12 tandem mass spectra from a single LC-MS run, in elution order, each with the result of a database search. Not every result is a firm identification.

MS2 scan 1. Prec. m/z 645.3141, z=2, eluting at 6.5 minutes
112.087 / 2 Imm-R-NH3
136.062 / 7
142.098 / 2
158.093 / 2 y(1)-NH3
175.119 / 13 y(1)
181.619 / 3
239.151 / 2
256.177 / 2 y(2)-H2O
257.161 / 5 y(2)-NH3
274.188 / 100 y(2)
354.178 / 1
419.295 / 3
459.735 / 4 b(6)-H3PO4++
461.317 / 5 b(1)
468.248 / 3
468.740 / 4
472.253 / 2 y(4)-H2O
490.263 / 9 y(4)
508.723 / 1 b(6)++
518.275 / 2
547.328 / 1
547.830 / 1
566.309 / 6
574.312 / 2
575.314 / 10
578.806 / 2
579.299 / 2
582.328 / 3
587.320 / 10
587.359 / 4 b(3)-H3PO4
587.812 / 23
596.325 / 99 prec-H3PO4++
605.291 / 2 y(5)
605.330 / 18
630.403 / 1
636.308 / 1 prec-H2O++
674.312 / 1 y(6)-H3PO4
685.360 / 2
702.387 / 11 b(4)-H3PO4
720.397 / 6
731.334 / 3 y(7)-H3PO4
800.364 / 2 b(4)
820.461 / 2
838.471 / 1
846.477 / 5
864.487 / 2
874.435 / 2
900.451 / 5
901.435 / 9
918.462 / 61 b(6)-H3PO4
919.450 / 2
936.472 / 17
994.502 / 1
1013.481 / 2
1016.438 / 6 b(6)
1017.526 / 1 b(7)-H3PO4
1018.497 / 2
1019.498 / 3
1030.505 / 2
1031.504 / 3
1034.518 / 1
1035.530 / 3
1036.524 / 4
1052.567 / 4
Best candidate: [TMTpro]-RGS[Phospho]DTDVR (almost certain)
Mods: a TMTpro tag on the N-terminus and phosphorylation on S3
Molecular formula: C42[13C]7H86N15[15N]2O21P
Organism: Mus musculus

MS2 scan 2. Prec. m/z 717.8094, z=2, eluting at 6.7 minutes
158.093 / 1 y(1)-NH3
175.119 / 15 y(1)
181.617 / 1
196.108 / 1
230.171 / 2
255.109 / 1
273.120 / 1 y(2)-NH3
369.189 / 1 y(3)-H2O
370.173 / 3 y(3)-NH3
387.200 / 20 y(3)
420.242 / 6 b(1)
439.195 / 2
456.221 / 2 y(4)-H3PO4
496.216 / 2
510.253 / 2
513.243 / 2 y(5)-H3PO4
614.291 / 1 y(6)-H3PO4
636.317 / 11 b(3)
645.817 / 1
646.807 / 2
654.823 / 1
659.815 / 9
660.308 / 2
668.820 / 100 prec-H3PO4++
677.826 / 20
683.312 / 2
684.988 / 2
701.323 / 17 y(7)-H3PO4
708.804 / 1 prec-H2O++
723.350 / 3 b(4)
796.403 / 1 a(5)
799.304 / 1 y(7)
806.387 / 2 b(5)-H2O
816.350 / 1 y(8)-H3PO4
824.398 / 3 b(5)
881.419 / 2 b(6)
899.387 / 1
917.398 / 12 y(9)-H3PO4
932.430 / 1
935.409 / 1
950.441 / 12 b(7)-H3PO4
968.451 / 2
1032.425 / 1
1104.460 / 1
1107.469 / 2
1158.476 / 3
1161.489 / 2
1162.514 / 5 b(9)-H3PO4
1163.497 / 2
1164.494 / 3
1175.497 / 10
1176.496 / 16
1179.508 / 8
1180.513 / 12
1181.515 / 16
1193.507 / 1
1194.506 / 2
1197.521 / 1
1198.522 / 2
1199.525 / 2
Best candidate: [TMTpro]-DTDSTGS[Phospho]PDR (almost certain)
Mods: a TMTpro tag on the N-terminus and phosphorylation on S7
Molecular formula: C47[13C]7H89N14[15N]2O27P
Organism: Mus musculus

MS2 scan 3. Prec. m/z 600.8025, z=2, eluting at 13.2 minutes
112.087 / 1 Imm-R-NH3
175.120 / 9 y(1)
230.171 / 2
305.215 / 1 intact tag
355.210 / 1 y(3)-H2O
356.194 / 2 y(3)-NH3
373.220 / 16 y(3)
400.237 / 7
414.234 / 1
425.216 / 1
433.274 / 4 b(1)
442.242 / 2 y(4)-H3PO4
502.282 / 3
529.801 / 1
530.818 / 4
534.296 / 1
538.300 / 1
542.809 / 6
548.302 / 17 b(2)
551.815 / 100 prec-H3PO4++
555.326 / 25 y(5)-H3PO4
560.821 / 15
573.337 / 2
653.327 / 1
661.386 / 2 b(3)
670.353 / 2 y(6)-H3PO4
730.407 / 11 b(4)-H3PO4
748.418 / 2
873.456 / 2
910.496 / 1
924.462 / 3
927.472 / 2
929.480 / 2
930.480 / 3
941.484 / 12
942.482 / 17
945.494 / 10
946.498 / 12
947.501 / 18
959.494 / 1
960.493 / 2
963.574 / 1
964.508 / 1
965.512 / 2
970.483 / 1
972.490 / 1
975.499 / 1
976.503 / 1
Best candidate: [TMTpro]-QDIS[Phospho]PTR (almost certain)
Mods: a TMTpro tag on the N-terminus and phosphorylation on S4
Molecular formula: C41[13C]7H83N12[15N]2O19P
Organism: Mus musculus

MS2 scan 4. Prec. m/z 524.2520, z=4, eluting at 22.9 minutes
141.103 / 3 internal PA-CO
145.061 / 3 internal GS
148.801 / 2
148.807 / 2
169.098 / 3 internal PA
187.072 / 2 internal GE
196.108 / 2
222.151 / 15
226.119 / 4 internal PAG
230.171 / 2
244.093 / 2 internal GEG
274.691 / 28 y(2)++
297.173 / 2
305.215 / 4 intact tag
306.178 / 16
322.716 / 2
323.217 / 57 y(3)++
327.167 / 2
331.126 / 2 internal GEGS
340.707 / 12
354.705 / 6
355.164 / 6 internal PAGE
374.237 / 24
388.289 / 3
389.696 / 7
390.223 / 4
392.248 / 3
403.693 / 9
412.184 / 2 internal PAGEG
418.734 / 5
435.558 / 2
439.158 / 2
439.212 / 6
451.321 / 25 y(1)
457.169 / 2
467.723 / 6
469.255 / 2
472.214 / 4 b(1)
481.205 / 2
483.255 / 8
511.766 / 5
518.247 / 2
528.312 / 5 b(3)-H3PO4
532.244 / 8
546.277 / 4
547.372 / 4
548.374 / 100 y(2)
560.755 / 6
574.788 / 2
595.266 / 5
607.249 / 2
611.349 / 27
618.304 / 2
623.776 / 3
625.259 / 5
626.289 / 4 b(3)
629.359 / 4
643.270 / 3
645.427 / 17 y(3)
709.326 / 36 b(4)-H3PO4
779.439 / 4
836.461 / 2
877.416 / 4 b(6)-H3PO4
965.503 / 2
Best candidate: [TMTpro]-S[Phospho]PGT[Phospho]PAGEGSGSPPK[TMTpro] (almost certain)
Mods: a TMTpro tag on the N-terminus, phosphorylation on S1, phosphorylation on T4 and a TMTpro tag on K15
Molecular formula: C71[13C]14H140N18[15N]4O34P2
Organism: Mus musculus

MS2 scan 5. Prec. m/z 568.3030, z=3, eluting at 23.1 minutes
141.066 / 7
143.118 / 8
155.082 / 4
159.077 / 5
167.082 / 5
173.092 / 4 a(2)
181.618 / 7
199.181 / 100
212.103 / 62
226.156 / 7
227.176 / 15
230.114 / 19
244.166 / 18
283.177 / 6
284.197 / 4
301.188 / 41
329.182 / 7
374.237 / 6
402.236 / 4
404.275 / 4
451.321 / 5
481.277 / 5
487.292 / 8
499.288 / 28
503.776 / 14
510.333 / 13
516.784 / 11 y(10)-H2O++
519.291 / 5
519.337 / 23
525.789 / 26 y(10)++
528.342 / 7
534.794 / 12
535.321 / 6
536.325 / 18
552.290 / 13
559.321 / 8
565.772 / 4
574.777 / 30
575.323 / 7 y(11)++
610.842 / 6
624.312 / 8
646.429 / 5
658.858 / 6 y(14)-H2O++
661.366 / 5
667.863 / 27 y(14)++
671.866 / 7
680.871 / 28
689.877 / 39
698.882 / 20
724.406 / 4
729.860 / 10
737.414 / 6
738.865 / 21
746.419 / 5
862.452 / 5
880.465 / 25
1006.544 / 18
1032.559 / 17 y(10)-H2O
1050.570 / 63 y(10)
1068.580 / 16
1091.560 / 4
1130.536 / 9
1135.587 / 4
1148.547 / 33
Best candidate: [Acetyl]-ASPAAGGVVIVGS[Phospho]GLIGR (about even)

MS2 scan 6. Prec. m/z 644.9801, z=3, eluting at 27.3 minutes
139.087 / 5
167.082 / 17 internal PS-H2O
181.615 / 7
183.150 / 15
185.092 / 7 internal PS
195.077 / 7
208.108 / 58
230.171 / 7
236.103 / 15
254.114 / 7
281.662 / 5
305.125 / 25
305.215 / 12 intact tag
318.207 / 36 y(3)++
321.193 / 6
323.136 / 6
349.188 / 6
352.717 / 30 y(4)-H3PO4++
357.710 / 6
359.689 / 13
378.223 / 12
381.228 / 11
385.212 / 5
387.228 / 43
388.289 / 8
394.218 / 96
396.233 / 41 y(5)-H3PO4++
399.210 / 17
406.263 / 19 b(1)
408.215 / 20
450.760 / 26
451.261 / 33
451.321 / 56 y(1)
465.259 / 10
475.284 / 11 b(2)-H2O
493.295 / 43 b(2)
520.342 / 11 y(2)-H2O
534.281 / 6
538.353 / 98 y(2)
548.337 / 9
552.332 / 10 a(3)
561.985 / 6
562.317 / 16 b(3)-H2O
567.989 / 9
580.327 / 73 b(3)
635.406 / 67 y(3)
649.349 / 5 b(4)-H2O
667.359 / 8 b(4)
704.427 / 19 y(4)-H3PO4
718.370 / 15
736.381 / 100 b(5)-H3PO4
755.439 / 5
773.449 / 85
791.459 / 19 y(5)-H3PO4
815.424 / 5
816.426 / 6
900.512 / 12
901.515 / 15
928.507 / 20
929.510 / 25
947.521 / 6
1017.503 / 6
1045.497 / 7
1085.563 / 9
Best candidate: [TMTpro]-TSSSS[Phospho]PLSS[Phospho]PSK[TMTpro] (almost certain)
Mods: a TMTpro tag on the N-terminus, phosphorylation on S5, phosphorylation on S9 and a TMTpro tag on K12
Molecular formula: C63[13C]14H133N15[15N]4O33P2
Organism: Mus musculus

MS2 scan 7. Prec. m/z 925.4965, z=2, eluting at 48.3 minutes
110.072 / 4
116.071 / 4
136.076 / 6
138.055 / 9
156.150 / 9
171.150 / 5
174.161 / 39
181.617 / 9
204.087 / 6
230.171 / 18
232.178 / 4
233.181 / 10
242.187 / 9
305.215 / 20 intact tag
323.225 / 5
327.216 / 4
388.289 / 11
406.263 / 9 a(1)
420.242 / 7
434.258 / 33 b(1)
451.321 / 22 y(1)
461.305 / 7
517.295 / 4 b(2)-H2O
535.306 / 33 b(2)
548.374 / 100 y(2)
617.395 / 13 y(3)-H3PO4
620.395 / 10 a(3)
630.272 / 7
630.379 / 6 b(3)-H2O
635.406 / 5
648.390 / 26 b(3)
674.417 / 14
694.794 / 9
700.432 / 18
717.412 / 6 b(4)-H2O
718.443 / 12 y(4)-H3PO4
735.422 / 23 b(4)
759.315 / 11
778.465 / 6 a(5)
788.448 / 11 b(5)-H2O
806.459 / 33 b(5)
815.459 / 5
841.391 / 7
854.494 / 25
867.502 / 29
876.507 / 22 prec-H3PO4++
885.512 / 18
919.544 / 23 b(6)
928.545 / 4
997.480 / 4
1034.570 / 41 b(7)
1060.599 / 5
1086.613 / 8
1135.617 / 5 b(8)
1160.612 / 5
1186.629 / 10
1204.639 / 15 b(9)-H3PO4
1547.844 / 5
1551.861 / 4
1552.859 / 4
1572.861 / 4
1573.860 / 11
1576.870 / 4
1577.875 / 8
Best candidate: [TMTpro]-ETISAIDTS[Phospho]PK[TMTpro] (almost certain)
Mods: a TMTpro tag on the N-terminus, phosphorylation on S9 and a TMTpro tag on K11
Molecular formula: C65[13C]14H135N14[15N]4O29P
Organism: Mus musculus

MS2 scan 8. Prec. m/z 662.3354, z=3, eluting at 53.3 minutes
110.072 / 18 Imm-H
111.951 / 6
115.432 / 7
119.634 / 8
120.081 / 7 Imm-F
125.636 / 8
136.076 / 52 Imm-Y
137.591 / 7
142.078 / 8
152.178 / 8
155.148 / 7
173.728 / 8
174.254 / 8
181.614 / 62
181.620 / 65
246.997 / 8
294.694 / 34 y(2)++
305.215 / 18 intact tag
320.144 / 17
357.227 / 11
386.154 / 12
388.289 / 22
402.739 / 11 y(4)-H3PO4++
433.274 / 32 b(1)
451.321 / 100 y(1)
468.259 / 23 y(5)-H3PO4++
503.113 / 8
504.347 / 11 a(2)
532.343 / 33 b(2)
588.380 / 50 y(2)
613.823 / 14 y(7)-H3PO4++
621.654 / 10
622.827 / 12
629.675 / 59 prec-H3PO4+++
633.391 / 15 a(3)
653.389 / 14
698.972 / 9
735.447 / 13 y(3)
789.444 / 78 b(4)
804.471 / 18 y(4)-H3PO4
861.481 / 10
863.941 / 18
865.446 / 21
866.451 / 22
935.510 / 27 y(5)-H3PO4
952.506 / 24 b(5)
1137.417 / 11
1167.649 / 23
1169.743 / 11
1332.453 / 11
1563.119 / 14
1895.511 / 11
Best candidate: [TMTpro]-QVEQYMS[Phospho]FHK[TMTpro] (almost certain)
Mods: a TMTpro tag on the N-terminus, phosphorylation on S7 and a TMTpro tag on K10
Molecular formula: C74[13C]14H136N17[15N]4O26PS

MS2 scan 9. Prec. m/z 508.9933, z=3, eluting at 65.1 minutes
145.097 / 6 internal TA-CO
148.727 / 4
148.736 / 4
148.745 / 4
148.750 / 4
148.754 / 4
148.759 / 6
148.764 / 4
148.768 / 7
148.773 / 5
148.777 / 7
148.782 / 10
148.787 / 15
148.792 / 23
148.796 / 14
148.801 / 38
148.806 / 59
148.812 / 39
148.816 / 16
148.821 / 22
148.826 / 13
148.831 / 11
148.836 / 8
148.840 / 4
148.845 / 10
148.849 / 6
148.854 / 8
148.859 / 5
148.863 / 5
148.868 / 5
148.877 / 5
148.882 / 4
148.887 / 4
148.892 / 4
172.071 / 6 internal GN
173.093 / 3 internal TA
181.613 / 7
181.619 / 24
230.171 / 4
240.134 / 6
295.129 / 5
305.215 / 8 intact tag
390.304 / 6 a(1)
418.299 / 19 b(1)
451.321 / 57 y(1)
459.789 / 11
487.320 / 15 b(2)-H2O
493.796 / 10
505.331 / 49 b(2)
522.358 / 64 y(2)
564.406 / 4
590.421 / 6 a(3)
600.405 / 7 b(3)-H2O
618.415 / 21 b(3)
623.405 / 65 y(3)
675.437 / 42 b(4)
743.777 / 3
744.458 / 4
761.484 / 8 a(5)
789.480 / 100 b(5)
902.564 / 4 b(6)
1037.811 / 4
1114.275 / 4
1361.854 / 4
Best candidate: [TMTpro]-LSIGNITAK[TMTpro] (almost certain)
Mods: a TMTpro tag on the N-terminus and a TMTpro tag on K9
Molecular formula: C56[13C]14H123N13[15N]4O19
Organism: Mus musculus

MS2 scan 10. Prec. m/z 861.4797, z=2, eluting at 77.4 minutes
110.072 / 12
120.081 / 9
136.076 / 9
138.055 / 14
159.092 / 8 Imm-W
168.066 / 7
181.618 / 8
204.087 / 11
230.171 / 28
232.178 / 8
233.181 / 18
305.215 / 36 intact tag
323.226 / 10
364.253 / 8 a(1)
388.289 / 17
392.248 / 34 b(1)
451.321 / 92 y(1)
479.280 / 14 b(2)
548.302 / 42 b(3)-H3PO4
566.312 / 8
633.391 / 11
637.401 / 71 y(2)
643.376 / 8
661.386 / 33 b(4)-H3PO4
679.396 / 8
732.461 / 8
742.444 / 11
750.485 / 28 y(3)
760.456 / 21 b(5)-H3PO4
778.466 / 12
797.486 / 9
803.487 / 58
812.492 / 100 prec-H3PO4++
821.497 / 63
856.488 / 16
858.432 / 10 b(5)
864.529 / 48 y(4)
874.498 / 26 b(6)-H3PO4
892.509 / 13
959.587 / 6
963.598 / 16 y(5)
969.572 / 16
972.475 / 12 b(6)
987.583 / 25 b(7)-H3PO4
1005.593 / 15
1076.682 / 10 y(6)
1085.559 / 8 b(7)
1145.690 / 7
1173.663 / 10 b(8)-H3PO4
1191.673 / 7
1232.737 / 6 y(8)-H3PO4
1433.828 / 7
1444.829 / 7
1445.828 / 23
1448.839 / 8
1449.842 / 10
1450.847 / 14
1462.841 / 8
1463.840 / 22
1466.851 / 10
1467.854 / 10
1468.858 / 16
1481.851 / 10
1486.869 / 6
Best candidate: [TMTpro]-SSS[Phospho]LVNLWK[TMTpro] (almost certain)
Mods: a TMTpro tag on the N-terminus, phosphorylation on S3 and a TMTpro tag on K9
Molecular formula: C63[13C]14H127N14[15N]4O23P
Organism: Mus musculus

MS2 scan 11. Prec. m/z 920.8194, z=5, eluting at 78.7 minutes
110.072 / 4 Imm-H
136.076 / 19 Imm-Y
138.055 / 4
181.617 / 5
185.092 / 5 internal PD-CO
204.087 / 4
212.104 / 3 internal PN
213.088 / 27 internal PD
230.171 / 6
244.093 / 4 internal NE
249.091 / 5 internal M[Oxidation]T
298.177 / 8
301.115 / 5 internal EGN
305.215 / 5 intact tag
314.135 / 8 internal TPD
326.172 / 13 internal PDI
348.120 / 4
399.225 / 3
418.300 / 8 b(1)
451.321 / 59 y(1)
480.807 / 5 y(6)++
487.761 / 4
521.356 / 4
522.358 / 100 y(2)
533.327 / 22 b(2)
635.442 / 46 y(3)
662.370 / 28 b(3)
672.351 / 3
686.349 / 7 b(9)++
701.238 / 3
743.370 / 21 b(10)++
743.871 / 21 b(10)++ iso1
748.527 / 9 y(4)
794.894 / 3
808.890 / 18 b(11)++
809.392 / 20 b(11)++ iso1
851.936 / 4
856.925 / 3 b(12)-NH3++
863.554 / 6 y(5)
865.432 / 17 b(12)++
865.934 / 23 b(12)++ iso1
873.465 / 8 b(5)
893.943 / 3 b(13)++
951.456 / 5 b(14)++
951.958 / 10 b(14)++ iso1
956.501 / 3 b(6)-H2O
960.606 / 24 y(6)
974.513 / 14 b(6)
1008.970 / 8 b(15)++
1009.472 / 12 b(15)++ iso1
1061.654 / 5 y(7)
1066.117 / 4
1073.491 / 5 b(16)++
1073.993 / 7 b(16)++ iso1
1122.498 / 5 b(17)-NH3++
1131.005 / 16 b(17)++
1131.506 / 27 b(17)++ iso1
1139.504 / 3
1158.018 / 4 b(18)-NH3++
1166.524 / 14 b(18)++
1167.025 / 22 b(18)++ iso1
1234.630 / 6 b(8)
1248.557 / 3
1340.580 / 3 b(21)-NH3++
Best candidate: [TMTpro]-IDEPNTPYHNMIGDDEDAYSDS[Phospho]EGNEVM[Oxidation]TPDILAK[TMTpro] (about even) or [TMTpro]-IDEPNTPYHNMIGDDEDAYS[Phospho]DSEGNEVM[Oxidation]TPDILAK[TMTpro] (less likely) or [TMTpro]-IDEPNTPYHNMIGDDEDAY[Phospho]SDSEGNEVM[Oxidation]TPDILAK[TMTpro] (less likely)
Same sequence; the site is what is uncertain.

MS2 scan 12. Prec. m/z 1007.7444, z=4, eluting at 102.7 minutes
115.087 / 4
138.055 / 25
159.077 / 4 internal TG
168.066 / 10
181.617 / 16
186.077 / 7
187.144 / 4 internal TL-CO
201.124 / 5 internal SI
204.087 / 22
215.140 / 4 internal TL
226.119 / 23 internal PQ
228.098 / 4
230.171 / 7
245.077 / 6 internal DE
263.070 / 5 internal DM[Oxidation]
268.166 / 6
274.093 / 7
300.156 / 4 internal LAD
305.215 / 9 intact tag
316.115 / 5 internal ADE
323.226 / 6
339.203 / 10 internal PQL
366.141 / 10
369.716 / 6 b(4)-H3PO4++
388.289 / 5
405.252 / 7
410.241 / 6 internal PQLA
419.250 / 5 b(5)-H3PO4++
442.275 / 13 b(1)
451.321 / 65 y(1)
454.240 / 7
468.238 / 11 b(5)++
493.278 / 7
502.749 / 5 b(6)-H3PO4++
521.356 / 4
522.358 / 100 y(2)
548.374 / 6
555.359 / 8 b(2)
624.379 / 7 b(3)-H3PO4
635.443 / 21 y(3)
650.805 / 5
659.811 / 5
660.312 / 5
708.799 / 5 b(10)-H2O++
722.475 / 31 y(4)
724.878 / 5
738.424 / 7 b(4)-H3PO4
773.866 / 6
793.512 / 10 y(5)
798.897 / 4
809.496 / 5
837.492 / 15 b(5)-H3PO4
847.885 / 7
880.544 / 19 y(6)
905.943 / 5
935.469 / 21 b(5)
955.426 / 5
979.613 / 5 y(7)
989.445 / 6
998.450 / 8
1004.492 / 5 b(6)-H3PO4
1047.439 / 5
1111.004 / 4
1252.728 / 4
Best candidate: [TMTpro]-HLS[Phospho]NVS[Phospho]STGSIDM[Oxidation]VDSPQLATLADEVSASLAK[TMTpro] (about even) or [TMTpro]-HLS[Phospho]NVSSTGSIDM[Oxidation]VDS[Phospho]PQLATLADEVSASLAK[TMTpro] (less likely) or [TMTpro]-HLS[Phospho]NVSSTGS[Phospho]IDM[Oxidation]VDSPQLATLADEVSASLAK[TMTpro] (less likely) or [TMTpro]-HLS[Phospho]NVSS[Phospho]TGSIDM[Oxidation]VDSPQLATLADEVSASLAK[TMTpro] (less likely)
Same sequence; the site is what is uncertain.
Organism: Mus musculus

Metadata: Biological source: Mus musculus. Substantia nigra lysed in urea/SDS EPPS buffer, reduced, alkylated, SP3 cleanup, Lys-C/trypsin digestion, TMTpro labelling and pooling; Fe-NTA phosphopeptide enrichment, flow-through for total proteome with basic reversed-phase fractionation; Orbitrap Fusion Lumos/Eclipse LC-MS/MS. Experimental condition: strain: C57BL/6J; material: substantia nigra; extract: phosphopeptide enrichment (Fe-NTA); method: TMTpro multiplex, Orbitrap LC-MS/MS; mixed conditions: alpha-synuclein monomer or preformed fibril injection, normoxia (21% oxygen) or hypoxia (11% oxygen). enzyme=trypsin. Fragmentation was carried out by HCD.